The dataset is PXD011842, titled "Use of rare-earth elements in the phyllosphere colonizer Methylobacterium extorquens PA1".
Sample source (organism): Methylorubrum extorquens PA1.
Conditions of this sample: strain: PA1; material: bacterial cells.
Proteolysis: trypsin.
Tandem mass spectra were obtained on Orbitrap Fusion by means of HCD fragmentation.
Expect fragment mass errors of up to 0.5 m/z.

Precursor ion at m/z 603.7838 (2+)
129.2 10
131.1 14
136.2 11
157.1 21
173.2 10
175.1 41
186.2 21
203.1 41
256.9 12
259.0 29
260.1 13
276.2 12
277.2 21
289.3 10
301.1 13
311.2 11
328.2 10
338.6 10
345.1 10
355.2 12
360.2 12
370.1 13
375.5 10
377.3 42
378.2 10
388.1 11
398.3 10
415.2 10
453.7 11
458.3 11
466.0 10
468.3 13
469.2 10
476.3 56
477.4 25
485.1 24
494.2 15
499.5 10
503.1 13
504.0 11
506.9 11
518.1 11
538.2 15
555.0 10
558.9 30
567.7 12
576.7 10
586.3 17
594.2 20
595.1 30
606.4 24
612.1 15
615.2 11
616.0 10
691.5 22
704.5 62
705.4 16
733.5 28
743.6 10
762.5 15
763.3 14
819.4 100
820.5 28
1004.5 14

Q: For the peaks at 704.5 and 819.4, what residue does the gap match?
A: The match is aspartate (D): gap 114.9, residue mass 115.0.

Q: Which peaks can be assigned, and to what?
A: 276.2 (y2 +TR), 377.3 (y3 +T), 476.3 (y4 +V), 704.5 (y6 +VE), 819.4 (y7 +D), 1004.5 (y9 +GQ), 203.1 (b2 +SD), 260.1 (b3 +G), 388.1 (b4 +Q), 157.1 (y1-H2O), 370.1 (b4-H2O), 485.1 (b5-H2O), 175.1 (y1 or a2), 360.2 (a4 or y3-NH3), 503.1 (b5 or y9^2), 595.1 (p-H2O^2), 378.2 (y3 iso1), 477.4 (y4 iso1), 705.4 (y6 iso1), 820.5 (y7 iso1)

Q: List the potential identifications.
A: SDGQDVEVTTR (99%)